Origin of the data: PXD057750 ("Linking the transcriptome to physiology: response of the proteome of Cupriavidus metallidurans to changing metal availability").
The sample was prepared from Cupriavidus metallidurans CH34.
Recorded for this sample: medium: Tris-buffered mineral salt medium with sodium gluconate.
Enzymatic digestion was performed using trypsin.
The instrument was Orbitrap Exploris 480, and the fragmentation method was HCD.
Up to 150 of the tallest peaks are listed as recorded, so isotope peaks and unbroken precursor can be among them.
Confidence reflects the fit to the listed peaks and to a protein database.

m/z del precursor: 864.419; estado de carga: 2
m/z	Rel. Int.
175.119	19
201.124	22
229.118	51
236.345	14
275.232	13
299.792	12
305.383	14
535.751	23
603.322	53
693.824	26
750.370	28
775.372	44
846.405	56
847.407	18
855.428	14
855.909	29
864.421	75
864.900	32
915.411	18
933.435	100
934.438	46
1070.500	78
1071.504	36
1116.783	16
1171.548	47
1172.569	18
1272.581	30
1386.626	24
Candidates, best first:
  VEINTTHSAGDSAQAAR (prob. 0.99)
Elemental formula: C69H114N24O28
Matched intensity: 86%
From protein: Peptidase M20 dimerisation domain-containing protein (Rmet_3665, Q1LH39)
Species: Cupriavidus metallidurans
Neutral mass: 1726.823 Da
Order taken from the database: V1-E2, G10-D11, S12-A16
Annotated peaks:
mz,ion
175.119,y1
201.124,a2
229.118,b2
535.751,y11²⁺
603.322,y6
693.824,y14²⁺
750.370,y15²⁺
775.372,y8
846.405,y9
847.407,y9 isotope
855.428,parent-H2O²⁺
855.909,parent-NH3²⁺
864.421,parent²⁺
933.435,y10
934.438,y10 isotope
1070.500,y11
1071.504,y11 isotope
1171.548,y12
1272.581,y13
1386.626,y14